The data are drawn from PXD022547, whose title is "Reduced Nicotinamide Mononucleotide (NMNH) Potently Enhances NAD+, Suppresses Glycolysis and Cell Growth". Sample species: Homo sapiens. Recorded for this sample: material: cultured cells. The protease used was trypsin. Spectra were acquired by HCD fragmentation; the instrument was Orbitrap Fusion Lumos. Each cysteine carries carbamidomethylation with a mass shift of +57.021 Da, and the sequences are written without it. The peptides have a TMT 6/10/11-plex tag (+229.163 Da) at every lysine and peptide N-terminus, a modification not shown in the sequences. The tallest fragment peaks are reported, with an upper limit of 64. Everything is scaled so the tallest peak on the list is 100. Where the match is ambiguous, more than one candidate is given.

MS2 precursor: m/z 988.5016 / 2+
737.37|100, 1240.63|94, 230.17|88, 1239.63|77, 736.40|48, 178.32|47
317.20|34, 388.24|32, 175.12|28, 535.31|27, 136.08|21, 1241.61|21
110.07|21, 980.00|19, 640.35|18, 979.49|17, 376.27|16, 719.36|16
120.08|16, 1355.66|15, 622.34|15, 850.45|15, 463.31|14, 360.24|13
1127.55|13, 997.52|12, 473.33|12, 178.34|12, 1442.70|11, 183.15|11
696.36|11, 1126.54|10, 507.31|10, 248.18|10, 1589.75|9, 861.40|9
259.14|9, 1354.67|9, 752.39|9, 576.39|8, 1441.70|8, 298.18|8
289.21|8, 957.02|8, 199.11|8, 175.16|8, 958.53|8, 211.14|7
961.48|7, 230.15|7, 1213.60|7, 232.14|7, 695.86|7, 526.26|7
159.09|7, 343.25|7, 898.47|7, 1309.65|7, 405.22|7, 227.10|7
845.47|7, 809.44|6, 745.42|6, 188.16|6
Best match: SAFSN[Deamidated]LFGGEPLSYTR - 99%
PTMs: deamidation on N5
Chemical formula: C87[13C]4H135N20[15N]O28
Calculated monoisotopic mass: 1974.9890 Da
Precursor mass error: -0.2 ppm
Matched intensity: 70%
From protein: Transferrin receptor protein 1 (TFRC, P02786)
Location: 7-22
Protein's organism: Homo sapiens
Precursor neutral mass: 1974.989 Da
Peaks accounted for: imm F = 120.08 | imm Y = 136.08 | y1+ = 175.12 | internal-PL-CO = 183.15 | internal-EP-CO = 199.11 | internal-PL = 211.14 | internal-EP = 227.10 | whole tag = 230.17 | y2-NH3+ = 259.14 | a1+ = 289.21 | internal-PLS = 298.18 | b1+ = 317.20 | a2+ = 360.24 | b2+ = 388.24 | a3+ = 507.31 | y4+ = 526.26 | b3+ = 535.31 | b4+ = 622.34 | b5-H2O+ = 719.36 | y6+ = 736.40 | b5+ = 737.37 | b6+ = 850.45 | y9-H2O+ = 961.48 | y9+ = 979.49 | precursor-NH3++ = 980.00 | b7+ = 997.52 | y10+ = 1126.54 | y10+ iso1 = 1127.55 | y11+ = 1239.63 | b10+ = 1240.63 | y12+ = 1354.67 | y13+ = 1441.70 | y13+ iso1 = 1442.70